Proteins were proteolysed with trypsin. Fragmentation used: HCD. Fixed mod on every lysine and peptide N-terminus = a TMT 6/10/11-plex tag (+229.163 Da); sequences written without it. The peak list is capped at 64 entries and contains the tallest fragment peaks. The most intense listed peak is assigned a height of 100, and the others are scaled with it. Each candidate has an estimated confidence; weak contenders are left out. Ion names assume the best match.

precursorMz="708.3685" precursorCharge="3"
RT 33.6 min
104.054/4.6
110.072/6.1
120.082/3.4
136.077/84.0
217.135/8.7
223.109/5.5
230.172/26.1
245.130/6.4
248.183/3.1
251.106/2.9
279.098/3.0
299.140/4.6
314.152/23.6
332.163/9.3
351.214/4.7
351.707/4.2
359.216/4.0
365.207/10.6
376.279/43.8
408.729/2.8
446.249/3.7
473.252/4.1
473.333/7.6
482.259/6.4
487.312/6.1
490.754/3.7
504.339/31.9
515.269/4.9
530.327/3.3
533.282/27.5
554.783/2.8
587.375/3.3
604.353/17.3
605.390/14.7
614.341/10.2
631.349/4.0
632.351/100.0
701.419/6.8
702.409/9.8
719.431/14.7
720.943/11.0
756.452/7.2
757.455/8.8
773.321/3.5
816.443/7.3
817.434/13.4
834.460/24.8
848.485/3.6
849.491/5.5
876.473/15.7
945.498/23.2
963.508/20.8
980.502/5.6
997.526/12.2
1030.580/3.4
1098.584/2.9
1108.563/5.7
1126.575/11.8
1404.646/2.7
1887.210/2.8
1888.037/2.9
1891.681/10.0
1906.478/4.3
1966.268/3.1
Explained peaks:
mz,ion
120.082,imm F
136.077,imm Y
217.135,int. PF-28
223.109,int. SY-28
230.172,tag ion
245.130,int. PF
251.106,int. SY
279.098,int. YD
314.152,int. PFS-18
332.163,int. PFS
351.214,y4-18^2
351.707,y4-17^2
359.216,b1
376.279,y1
408.729,y5-18^2
446.249,b2
487.312,y2-17
490.754,y6-17^2
504.339,y2
515.269,b3-18
533.282,b3
587.375,y3-18
604.353,a4
605.390,y3
614.341,b4-18
632.351,b4
701.419,y4-18
702.409,y4-17
719.431,y4
773.321,int. PFSYYD
816.443,y5-18
817.434,y5-17
834.460,y5
848.485,a6
876.473,b6
945.498,b7-18
963.508,b7
980.502,y6-17
997.526,y6
1098.584,a8
1108.563,b8-18
1126.575,b8
Sequences that fit:
1. ESSVPFSYYDNTQK [very high]
PTMs: only the fixed ones
Formula: C90[13C]8H145N19[15N]2O31
Calculated monoisotopic mass: 2122.0624 Da
Explained intensity: 84%
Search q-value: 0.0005
Residues whose order the peaks leave open: P5-F6